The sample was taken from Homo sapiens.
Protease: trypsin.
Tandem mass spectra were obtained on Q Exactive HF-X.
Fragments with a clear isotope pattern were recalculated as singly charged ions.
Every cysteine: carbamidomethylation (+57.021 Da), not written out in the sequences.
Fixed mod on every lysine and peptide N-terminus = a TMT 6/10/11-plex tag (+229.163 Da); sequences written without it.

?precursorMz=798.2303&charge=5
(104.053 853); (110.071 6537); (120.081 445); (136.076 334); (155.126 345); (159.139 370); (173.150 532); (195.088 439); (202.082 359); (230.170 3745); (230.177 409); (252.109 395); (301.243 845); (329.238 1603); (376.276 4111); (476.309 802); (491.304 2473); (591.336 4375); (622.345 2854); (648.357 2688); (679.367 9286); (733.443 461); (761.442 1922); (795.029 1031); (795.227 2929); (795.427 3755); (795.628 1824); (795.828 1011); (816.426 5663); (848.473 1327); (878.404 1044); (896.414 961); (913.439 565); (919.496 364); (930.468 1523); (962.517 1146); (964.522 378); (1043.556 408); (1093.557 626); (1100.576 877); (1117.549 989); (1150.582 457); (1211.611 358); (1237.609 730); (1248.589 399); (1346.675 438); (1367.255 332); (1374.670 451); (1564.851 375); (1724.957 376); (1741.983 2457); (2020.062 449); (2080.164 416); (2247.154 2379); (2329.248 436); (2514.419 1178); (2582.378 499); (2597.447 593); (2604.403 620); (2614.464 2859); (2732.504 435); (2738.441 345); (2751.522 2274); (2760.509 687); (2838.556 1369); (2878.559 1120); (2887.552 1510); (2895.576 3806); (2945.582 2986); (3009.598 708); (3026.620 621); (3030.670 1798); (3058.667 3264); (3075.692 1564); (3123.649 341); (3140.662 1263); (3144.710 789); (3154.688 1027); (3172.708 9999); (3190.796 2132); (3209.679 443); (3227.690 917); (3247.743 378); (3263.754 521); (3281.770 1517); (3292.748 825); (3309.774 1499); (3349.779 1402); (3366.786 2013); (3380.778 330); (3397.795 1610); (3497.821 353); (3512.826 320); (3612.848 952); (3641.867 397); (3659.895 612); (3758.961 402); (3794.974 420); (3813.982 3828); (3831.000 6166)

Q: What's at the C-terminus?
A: Lysine, symbol K.

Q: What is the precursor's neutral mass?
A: 3986.115 Da [(m/z − 1.00728) × 5].

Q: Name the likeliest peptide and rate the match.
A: VFNGLSNMGSHTGKELDKGVQGLNHGMDK
Probability: 0.99

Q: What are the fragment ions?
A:
m/z 104.053: immonium M
m/z 110.071: immonium H
m/z 120.081: immonium F
m/z 195.088: internal-HG
m/z 202.082: internal-SN
m/z 230.170: whole tag
m/z 252.109: internal-NH
m/z 301.243: a1
m/z 329.238: b1
m/z 376.276: y1
m/z 476.309: b2
m/z 491.304: y2
m/z 622.345: y3
m/z 679.367: y4
m/z 816.426: y5
m/z 913.439: y6-NH3
m/z 930.468: y6
m/z 1043.556: y7
m/z 1100.576: y8
m/z 1211.611: y9-NH3
m/z 1367.255: y19-H2O++
m/z 1724.957: y12-NH3
m/z 1741.983: y12
m/z 2597.447: y18-NH3
m/z 2614.464: y18
m/z 2751.522: y19
m/z 2838.556: y20
m/z 2878.559: y21-NH3
m/z 2887.552: b21
m/z 2895.576: y21
m/z 3009.598: y22-NH3
m/z 3026.620: y22
m/z 3123.649: y23-NH3
m/z 3140.662: y23
m/z 3154.688: b24-NH3
m/z 3209.679: y24-H2O
m/z 3227.690: y24
m/z 3380.778: y26-NH3
m/z 3397.795: y26
m/z 3641.867: y28-NH3

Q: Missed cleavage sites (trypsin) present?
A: Yes, 2; the enzyme did not cut after K14 and K18.

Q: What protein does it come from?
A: Suprabasin (SBSN, Q6UWP8), residues 68 to 96.

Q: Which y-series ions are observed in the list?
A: y1, y2, y3, y4, y5, y6, y7, y8, y12, y18, y19, y20, y21, y22, y23, y24 and y26.